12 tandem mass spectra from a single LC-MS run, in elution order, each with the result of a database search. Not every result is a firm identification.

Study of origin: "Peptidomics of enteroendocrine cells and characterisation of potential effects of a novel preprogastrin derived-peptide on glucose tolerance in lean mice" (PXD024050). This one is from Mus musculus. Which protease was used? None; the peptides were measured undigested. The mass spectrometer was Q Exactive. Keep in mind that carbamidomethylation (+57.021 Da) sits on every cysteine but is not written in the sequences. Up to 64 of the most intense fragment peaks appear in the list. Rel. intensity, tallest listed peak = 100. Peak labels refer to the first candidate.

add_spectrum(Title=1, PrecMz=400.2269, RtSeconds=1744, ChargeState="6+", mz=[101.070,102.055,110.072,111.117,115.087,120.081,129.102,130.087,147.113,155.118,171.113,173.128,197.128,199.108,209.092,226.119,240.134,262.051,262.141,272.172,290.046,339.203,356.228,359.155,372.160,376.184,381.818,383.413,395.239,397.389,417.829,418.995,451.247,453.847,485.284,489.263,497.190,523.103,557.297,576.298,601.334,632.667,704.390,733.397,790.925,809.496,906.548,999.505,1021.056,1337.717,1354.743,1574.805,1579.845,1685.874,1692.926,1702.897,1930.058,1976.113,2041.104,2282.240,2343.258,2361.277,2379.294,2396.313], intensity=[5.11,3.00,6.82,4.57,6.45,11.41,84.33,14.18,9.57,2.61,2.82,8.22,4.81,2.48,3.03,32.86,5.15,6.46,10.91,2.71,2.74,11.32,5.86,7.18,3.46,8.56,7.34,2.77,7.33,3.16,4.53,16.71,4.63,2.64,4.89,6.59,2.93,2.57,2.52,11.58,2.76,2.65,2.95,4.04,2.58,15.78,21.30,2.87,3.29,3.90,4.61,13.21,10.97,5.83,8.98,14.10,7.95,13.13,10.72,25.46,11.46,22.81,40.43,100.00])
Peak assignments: 147.113 (y1 +K), 262.141 (y2 +D), 376.184 (y3 +N), 489.263 (y4 +L), 576.298 (y5 +S), 704.390 (y6 +K), 1574.805 (y13), 1702.897 (y14 +K), 601.334 (y15+++ +V), 1930.058 (y16 +K), 226.119 (b2 +PQ), 339.203 (b3 +I), 1579.845 (b13), 1692.926 (b14 +I), 129.102 (y1-H2O), 130.087 (y1-NH3), 359.155 (y3-NH3), 1685.874 (y14-NH3), 2041.104 (y17-NH3), 1021.056 (y17-NH3++), 2282.240 (y19-NH3), 209.092 (b2-NH3), 397.389 (precursor-NH3^6), 2396.313 (precursor), 356.228 (int QKV), 101.070 (imm Q), 102.055 (imm E)
Peptide call: PQIQKVKSQEREQIKSLNDK
Conf.: 99%
Modifications: none; Elemental formula: C102H178N32O34; Residues whose order the peaks leave open: P1-Q2, S8-Q13

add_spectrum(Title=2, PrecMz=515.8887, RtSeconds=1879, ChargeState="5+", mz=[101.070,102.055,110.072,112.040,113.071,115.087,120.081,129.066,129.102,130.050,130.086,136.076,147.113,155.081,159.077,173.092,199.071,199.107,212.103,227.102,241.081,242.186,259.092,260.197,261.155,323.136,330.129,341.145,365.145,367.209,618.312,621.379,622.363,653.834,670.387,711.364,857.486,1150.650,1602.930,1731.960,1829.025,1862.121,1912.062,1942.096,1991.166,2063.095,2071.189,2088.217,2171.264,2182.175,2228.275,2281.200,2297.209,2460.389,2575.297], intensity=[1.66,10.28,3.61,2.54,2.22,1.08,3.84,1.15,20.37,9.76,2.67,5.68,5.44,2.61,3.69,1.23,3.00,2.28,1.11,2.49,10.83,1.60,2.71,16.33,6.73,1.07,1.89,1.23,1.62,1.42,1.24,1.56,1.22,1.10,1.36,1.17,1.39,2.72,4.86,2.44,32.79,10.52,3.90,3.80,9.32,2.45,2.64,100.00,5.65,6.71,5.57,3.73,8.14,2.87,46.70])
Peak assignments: 147.113 (y1 +K), 260.197 (y2 +L), 1862.121 (y16), 621.379 (y16+++), 1991.166 (y17 +E), 2088.217 (y18 +P), 130.050 (b1 +[Acetyl]-S), 259.092 (b2 +E), 330.129 (b3 +A), 129.102 (y1-H2O), 130.086 (y1-NH3), 242.186 (y2-H2O), 2071.189 (y18-NH3), 2171.264 (y19-H2O), 2228.275 (y20-H2O), 1150.650 (y21-NH3++), 241.081 (b2-H2O), 102.055 (a1), 101.070 (int AG-CO), 129.066 (int AG), 155.081 (int GP), 159.077 (int GT), 199.107 (int TP), 227.102 (int PE)
Peptide call: [Acetyl]-SEAGTPEGPIKKKRPPVKEEDLK
Conf.: 90%
Modifications: acetylation on the N-terminus; Elemental formula: C113H191N31O37; Residues whose order the peaks leave open: G4-T5, G8-D21

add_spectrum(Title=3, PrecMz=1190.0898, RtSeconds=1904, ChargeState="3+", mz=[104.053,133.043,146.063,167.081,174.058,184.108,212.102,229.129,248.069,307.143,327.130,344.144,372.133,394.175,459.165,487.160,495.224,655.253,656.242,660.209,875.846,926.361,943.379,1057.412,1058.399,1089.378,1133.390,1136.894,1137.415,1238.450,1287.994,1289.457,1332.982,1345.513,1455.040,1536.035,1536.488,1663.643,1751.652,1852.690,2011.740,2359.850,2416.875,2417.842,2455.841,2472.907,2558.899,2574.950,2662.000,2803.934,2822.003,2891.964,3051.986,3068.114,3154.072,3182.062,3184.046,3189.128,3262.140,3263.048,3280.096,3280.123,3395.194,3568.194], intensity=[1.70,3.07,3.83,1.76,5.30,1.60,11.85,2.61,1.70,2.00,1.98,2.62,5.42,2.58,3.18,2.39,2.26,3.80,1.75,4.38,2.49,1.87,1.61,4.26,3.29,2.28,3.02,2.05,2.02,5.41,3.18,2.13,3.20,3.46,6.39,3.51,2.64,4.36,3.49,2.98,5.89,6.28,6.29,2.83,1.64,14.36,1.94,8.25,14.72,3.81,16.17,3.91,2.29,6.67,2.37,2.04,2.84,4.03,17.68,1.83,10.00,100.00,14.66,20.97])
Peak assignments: no assignments
Peptide call: unknown

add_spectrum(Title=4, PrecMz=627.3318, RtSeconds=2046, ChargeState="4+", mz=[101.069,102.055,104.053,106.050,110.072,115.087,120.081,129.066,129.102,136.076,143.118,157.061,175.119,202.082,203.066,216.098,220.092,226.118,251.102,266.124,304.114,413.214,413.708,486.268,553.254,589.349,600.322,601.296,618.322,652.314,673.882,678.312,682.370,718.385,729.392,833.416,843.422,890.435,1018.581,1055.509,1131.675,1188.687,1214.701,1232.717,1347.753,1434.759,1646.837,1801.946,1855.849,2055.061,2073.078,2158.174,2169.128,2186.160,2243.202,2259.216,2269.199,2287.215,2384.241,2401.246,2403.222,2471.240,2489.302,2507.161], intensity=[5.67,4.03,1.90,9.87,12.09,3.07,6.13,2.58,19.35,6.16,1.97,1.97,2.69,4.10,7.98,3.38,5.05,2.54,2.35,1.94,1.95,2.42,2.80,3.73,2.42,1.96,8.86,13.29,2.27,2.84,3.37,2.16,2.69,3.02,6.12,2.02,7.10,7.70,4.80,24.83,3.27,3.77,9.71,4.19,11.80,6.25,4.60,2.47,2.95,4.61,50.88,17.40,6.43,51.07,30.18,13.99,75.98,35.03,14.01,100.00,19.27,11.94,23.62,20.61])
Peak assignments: 106.050 (y1 +S), 220.092 (y2 +N), 486.268 (b4), 601.296 (b5 +D), 729.392 (b6 +K), 843.422 (b7 +N), 1055.509 (b9 +PD), 2073.078 (b17), 2186.160 (b18 +L), 2287.215 (b19 +T), 2401.246 (b20 +N), 202.082 (y2-H2O), 203.066 (y2-NH3), 304.114 (y3-NH3), 1434.759 (y12-NH3), 1646.837 (y14-NH3), 413.214 (b7-H2O++), 413.708 (b7-NH3++), 2055.061 (b17-H2O), 2169.128 (b18-NH3), 2269.199 (b19-H2O), 2384.241 (b20-NH3), 2158.174 (a18), 2259.216 (a19), 216.098 (int TN), 102.055 (imm E), 136.076 (imm Y)
Peptide call: RISEDKNPDYRKRVSVELTNS
Conf.: 90%
Modifications: none; Elemental formula: C105H176N34O37; Residues whose order the peaks leave open: R1-E4, P8-D9, Y10-E17

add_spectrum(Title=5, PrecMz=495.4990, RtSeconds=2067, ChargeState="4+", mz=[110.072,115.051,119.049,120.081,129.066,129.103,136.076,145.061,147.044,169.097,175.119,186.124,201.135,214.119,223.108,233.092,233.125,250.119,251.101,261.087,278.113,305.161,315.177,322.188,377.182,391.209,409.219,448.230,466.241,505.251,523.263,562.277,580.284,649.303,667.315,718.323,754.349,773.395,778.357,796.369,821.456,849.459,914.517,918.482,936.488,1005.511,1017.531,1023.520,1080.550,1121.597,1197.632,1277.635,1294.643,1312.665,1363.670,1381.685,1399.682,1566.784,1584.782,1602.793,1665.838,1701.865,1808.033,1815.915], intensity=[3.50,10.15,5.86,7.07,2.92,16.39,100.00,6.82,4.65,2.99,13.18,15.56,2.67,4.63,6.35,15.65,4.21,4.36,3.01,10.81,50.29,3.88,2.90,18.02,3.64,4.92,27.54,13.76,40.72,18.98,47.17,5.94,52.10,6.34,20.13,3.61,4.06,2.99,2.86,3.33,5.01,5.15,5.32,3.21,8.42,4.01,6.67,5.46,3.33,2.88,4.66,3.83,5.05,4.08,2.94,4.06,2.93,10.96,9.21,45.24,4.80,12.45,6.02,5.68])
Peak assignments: 175.119 (y1 +R), 322.188 (y2 +F), 409.219 (y3 +S), 466.241 (y4 +G), 523.263 (y5 +G), 580.284 (y6 +G), 667.315 (y7 +S), 754.349 (y8 +S), 773.395 (y15++), 1602.793 (y16 +G), 1701.865 (y17 +V), 1815.915 (y18 +N), 278.113 (b2 +YN), 377.182 (b3 +V), 1312.665 (b12), 505.251 (b15+++ +SGG), 305.161 (y2-NH3), 391.209 (y3-H2O), 448.230 (y4-H2O), 562.277 (y6-H2O), 649.303 (y7-H2O), 1584.782 (y16-H2O), 261.087 (b2-NH3), 1294.643 (b12-H2O), 1381.685 (b13-H2O), 250.119 (a2), 115.051 (int GG), 145.061 (int GS), 186.124 (int NV-CO), 214.119 (int NV), 223.108 (int SY-CO), 233.092 (int SY-H2O), 251.101 (int SY), 120.081 (imm F), 136.076 (imm Y)
Peptide call: YNVGGSKRISYSSGGGSFR
Conf.: 99%
Modifications: none; Elemental formula: C85H131N27O28; Residues whose order the peaks leave open: G5-Y11

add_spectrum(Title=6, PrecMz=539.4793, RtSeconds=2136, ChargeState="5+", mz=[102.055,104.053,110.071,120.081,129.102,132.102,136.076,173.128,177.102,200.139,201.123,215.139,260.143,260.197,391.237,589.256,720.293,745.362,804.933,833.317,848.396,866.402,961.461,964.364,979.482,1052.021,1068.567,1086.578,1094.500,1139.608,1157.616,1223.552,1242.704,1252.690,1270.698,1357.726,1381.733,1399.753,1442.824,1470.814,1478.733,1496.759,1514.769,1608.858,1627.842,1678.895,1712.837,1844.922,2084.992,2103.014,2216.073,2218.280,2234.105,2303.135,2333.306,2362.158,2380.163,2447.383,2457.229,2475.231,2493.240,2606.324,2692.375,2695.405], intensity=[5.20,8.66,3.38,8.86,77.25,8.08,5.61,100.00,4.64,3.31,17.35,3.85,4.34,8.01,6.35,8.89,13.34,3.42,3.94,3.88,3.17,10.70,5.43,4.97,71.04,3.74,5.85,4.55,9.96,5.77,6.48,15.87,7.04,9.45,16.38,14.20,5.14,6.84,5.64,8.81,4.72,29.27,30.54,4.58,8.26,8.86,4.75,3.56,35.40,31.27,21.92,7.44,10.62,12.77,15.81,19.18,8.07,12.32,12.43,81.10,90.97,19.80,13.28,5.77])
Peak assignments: 132.102 (y1 +L), 260.197 (y2 +K), 391.237 (y3 +M), 979.482 (y8), 1094.500 (y9 +D), 1223.552 (y10 +E), 2493.240 (y21), 2606.324 (y22 +L), 201.123 (b2 +SL), 1357.726 (b12), 1470.814 (b13 +L), 2303.135 (b20), 961.461 (y8-H2O), 2475.231 (y21-H2O), 173.128 (a2), 1442.824 (a13), 200.139 (int AK), 260.143 (int MK), 102.055 (imm E), 104.053 (imm M)
Peptide call: SLEEAKKKKEDALEDTRDSEMKL
Conf.: 90%
Modifications: none; Elemental formula: C112H193N31O43S; Residues whose order the peaks leave open: E3-A12, T16-E20

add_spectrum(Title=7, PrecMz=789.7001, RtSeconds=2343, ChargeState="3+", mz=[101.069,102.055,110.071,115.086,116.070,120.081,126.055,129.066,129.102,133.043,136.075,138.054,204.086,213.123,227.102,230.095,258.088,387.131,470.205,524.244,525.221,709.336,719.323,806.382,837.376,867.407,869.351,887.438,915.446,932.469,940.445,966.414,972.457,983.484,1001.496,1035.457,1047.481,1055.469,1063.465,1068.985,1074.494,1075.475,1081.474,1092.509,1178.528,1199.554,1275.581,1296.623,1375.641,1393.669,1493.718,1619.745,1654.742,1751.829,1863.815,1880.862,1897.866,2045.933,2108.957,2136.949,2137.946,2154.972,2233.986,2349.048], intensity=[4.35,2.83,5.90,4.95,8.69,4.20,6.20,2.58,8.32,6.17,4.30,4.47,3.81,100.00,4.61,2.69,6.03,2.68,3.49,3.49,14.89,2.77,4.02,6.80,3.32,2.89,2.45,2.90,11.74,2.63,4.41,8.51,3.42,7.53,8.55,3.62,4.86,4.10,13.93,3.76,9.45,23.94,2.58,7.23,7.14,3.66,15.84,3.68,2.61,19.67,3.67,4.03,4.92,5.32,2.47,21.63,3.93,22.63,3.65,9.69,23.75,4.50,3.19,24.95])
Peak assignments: 116.070 (y1 +P), 213.123 (y2 +P), 470.205 (y4 +PC), 1081.474 (y9), 1178.528 (y10 +P), 1275.581 (y11 +P), 932.469 (b8), 1092.509 (b9 +C), 1897.866 (b16), 2154.972 (b18 +PC), 966.414 (y8-H2O), 1063.465 (y9-H2O), 524.244 (b4-H2O), 525.221 (b4-NH3), 719.323 (b6-NH3), 915.446 (b8-NH3), 1074.494 (b9-H2O), 1075.475 (b9-NH3), 1654.742 (b14-NH3), 1751.829 (b15-NH3), 1880.862 (b16-NH3), 940.445 (b16-H2O++), 2136.949 (b18-H2O), 2137.946 (b18-NH3), 1068.985 (b18-H2O++), 2233.986 (b19-H2O), 227.102 (int PE), 230.095 (int PC-CO), 258.088 (int PC), 387.131 (int CPE), 709.336 (int PPKCPE), 102.055 (imm E), 133.043 (imm C(cam))
Peptide call: QPCRPPPVCPPPKCPEPCPP
Conf.: 90%
Modifications: only the fixed ones; Elemental formula: C102H159N29O28S4; Residues whose order the peaks leave open: Q1-V8, P12-E16, P17-C18

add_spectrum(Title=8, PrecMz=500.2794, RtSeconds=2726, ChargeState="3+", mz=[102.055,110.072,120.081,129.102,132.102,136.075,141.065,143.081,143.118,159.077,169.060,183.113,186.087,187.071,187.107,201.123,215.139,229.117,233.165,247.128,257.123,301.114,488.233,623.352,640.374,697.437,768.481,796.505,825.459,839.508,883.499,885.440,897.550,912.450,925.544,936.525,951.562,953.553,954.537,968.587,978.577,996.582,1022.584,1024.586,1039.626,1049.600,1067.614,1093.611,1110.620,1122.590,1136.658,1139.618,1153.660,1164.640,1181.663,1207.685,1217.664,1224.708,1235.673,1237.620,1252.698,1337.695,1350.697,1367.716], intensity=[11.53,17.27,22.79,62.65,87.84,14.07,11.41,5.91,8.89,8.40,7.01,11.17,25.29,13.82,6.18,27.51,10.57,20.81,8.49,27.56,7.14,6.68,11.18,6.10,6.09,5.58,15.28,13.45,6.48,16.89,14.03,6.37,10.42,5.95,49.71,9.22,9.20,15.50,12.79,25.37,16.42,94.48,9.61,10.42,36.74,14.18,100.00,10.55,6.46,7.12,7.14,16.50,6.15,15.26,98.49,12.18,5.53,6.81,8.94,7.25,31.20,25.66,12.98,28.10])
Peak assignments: 247.128 (y2 +EV), 697.437 (b6), 768.481 (b7 +A), 839.508 (b8 +A), 953.553 (b9 +N), 1024.586 (b10 +A), 1139.618 (b11 +D), 1252.698 (b12 +L), 229.117 (y2-H2O), 936.525 (b9-NH3), 1122.590 (b11-NH3), 1235.673 (b12-NH3), 1224.708 (a12), 102.055 (imm E)
Peptide call: KVRALEAANADLEV
Conf.: 85%
Lower-ranked matches: another sequence or form - 15%
Modifications: none; Elemental formula: C64H111N19O22; Residues whose order the peaks leave open: K1-E6, E13-V14

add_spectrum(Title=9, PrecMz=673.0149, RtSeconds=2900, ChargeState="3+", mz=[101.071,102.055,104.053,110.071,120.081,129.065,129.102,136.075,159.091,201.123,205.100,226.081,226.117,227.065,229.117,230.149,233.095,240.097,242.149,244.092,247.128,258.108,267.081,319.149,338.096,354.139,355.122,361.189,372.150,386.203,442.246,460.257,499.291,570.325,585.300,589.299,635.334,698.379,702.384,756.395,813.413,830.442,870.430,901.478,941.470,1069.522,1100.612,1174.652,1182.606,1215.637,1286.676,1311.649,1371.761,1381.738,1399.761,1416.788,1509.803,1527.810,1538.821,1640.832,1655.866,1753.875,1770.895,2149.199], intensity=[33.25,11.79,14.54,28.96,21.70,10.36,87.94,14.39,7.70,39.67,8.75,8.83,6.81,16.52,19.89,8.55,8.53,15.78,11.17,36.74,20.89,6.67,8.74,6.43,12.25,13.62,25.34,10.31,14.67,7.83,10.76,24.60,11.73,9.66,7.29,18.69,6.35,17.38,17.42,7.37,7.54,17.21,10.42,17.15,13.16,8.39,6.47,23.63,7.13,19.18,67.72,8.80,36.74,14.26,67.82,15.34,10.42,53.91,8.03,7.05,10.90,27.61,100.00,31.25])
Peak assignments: 247.128 (y2 +ID), 233.095 (b2 +MT), 361.189 (b3 +K), 460.257 (b4 +V), 589.299 (b5 +E), 702.384 (b6 +L), 830.442 (b7 +Q), 901.478 (b8 +A), 1100.612 (b10 +KA), 1215.637 (b11 +D), 1286.676 (b12 +A), 1399.761 (b13 +L), 1527.810 (b14 +Q), 1655.866 (b15 +Q), 1770.895 (b16 +D), 229.117 (y2-H2O), 442.246 (b4-H2O), 813.413 (b7-NH3), 1381.738 (b13-H2O), 1509.803 (b14-H2O), 1753.875 (b16-NH3), 205.100 (a2), 1371.761 (a13), 230.149 (int TK), 242.149 (int LQ), 244.092 (int QD), 258.108 (int ADA), 372.150 (int QQD), 386.203 (int AKAD), 101.071 (imm Q), 102.055 (imm E), 104.053 (imm M)
Peptide call: MTKVELQAKADALQQDID
Conf.: 99%
Modifications: none; Elemental formula: C85H145N23O31S; Residues whose order the peaks leave open: M1-T2, K9-A10, I17-D18

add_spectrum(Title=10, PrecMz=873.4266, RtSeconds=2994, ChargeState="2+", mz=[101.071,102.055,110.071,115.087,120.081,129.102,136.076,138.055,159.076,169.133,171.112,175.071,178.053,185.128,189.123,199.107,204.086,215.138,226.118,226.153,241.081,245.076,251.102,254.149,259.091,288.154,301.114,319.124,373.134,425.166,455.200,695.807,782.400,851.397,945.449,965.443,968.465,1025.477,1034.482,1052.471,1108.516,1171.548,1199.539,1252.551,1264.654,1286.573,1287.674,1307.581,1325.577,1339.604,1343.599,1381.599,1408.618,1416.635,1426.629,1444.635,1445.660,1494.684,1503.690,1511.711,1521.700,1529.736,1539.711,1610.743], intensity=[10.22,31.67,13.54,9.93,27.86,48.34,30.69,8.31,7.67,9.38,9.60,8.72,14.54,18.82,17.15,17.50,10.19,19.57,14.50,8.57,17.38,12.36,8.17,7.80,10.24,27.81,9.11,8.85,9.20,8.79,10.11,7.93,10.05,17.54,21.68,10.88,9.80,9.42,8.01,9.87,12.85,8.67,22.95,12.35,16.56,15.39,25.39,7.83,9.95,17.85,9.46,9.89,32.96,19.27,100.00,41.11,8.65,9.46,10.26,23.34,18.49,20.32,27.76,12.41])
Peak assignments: 189.123 (y2 +AV), 1264.654 (y14), 175.071 (b2 +SS), 319.124 (b4 +GS), 851.397 (b9), 965.443 (b11 +GG), 1052.471 (b12 +S), 1199.539 (b13 +F), 1286.573 (b14 +S), 1343.599 (b15 +G), 1444.635 (b16 +T), 171.112 (y2-H2O), 301.114 (b4-H2O), 1325.577 (b15-H2O), 1426.629 (b16-H2O), 1539.711 (b17-H2O), 1610.743 (b18-H2O), 1171.548 (a13), 120.081 (imm F), 136.076 (imm Y)
Peptide call: SSGSYGGVRGGSFSGTLAV
Conf.: 99%
Modifications: none; Elemental formula: C74H116N22O27; Residues whose order the peaks leave open: G3-S4, G6-R9, A18-V19

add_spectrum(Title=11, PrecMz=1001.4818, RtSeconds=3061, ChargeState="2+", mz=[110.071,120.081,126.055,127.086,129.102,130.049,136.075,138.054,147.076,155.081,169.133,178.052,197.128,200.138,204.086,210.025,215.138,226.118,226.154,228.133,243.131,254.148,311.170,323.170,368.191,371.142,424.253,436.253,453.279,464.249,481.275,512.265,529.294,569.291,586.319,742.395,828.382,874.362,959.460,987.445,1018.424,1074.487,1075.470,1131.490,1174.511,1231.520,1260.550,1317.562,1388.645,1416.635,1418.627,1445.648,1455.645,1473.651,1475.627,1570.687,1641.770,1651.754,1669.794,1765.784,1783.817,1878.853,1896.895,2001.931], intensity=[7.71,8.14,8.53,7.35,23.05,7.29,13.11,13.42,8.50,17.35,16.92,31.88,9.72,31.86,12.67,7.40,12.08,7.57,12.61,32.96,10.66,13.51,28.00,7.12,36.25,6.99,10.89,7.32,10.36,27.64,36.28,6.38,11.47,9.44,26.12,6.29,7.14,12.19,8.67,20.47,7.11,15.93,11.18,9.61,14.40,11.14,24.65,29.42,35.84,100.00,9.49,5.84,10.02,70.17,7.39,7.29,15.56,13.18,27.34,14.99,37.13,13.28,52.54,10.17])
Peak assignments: 529.294 (y5), 586.319 (y6 +G), 742.395 (y8 +GV), 243.131 (b2 +LE), 874.362 (b7), 987.445 (b8 +L), 1074.487 (b9 +S), 1131.490 (b10 +G), 1260.550 (b11 +E), 1317.562 (b12 +G), 1416.635 (b13 +V), 1473.651 (b14 +G), 1570.687 (b15 +P), 1669.794 (b16 +V), 1783.817 (b17 +N), 1896.895 (b18 +I), 512.265 (y5-NH3), 569.291 (y6-NH3), 1455.645 (b14-H2O), 1651.754 (b16-H2O), 1765.784 (b17-H2O), 1878.853 (b18-H2O), 215.138 (a2), 1445.648 (a14), 1641.770 (a16), 2001.931 (precursor), 127.086 (int GP-CO), 155.081 (int GP), 169.133 (int PV-CO), 197.128 (int PV), 200.138 (int NI-CO), 228.133 (int NI), 254.148 (int VGP), 311.170 (int PVN), 368.191 (int GPVN), 424.253 (int PVNI)
Peptide call: LEGEECRLSGEGVGPVNIS
Conf.: 99%
Modifications: only the fixed ones; Elemental formula: C82H136N24O32S; Residues whose order the peaks leave open: L1-E2, G3-R7

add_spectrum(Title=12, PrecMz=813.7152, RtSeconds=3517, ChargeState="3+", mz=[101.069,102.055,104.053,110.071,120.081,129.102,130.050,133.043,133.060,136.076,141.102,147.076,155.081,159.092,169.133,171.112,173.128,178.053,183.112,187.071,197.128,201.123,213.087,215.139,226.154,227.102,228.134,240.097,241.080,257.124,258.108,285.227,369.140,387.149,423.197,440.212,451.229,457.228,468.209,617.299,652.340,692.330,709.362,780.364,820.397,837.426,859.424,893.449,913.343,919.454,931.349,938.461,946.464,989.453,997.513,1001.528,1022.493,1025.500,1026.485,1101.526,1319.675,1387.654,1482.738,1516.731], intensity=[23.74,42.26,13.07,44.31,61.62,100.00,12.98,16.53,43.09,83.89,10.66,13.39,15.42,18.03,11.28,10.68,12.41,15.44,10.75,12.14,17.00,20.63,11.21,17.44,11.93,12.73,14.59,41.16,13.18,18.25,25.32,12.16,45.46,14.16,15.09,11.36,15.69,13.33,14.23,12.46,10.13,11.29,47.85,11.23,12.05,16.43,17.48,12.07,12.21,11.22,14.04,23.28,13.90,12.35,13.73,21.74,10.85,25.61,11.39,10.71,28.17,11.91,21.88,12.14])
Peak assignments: 133.060 (y1 +N), 652.340 (y5), 709.362 (y6 +G), 837.426 (y7 +Q), 938.461 (y8 +T), 1025.500 (y9 +S), 258.108 (b2 +EQ), 387.149 (b3 +E), 228.134 (y2-H2O), 692.330 (y6-NH3), 820.397 (y7-NH3), 240.097 (b2-H2O), 241.080 (b2-NH3), 369.140 (b3-H2O), 468.209 (b4-H2O), 913.343 (b8-H2O), 102.055 (a1), 136.076 (imm Y)
Peptide call: EQEVSDNELQELSTQGSRYIN
Conf.: 90%
Modifications: none; Elemental formula: C100H159N29O42; Residues whose order the peaks leave open: E1-Q2, V4-L12, S17-I20